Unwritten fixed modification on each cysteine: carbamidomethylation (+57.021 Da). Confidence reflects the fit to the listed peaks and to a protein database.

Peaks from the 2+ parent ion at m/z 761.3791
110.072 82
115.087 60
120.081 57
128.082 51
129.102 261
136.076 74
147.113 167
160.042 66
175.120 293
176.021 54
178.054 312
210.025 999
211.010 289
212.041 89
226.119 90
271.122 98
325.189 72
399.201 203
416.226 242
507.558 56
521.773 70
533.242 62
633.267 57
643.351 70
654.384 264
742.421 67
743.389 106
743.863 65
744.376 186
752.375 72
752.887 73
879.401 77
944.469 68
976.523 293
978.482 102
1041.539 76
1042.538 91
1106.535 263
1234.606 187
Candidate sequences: {"MREESFVVQPGSR": 0.99}
Modifications: none; Formula: C64H104N20O21S; Precursor error: +2.0 ppm; Share of listed intensity explained: 37%; From protein: Phenoloxidase 2 (PPO2, Q9V521); Order not fixed by the main ion series: M1-R2, P10-S12
Peaks accounted for:
- 175.12: y1
- 416.23: y4
- 643.35: y6
- 742.42: y7
- 976.52: y9
- 1234.61: y11
- 633.27: b5
- 879.40: b7
- 978.48: b8
- 1106.54: b9
- 399.20: y4-NH3
- 271.12: b2-NH3
- 752.38: precursor-H2O++
- 325.19: VQP internal
- 120.08: imm(F)

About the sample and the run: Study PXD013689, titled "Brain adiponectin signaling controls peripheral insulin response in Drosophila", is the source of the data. Biological source: Drosophila melanogaster. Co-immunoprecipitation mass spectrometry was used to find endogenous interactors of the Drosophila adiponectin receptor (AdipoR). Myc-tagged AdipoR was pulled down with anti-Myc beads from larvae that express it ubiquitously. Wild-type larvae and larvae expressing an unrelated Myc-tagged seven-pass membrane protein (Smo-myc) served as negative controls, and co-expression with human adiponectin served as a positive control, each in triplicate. enzyme=trypsin. Run on Q Exactive.